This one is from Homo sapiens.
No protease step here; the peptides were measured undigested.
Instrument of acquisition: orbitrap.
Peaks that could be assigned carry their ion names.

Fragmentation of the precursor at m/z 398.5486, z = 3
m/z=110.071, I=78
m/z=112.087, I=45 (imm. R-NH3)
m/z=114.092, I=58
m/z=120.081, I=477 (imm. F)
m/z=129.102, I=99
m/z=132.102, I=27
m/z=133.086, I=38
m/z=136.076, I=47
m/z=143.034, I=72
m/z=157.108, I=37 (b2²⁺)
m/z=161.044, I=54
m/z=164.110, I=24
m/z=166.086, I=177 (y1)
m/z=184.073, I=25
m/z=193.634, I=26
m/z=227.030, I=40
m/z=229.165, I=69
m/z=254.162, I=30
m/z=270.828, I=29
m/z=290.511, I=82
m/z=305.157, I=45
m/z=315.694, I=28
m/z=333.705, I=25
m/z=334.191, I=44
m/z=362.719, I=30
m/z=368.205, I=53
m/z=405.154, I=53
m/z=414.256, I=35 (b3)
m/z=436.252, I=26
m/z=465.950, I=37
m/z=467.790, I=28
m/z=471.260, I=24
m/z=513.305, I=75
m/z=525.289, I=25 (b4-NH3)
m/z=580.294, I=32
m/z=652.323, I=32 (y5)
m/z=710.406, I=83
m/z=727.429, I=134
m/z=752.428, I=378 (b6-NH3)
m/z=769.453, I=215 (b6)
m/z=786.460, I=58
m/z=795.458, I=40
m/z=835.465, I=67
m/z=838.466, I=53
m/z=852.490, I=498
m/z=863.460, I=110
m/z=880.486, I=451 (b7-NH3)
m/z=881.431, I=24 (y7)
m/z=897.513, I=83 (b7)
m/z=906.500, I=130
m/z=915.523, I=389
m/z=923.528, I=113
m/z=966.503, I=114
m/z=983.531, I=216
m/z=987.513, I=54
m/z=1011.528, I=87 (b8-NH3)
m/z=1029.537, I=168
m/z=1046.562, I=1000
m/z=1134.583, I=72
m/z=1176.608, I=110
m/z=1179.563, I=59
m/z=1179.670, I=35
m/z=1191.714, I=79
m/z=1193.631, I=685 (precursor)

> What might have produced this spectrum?
RRTQARQMF
Chance of being right: 0.99

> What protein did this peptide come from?
Fructosamine-3-kinase (FN3K, Q9H479), residues 44 to 52.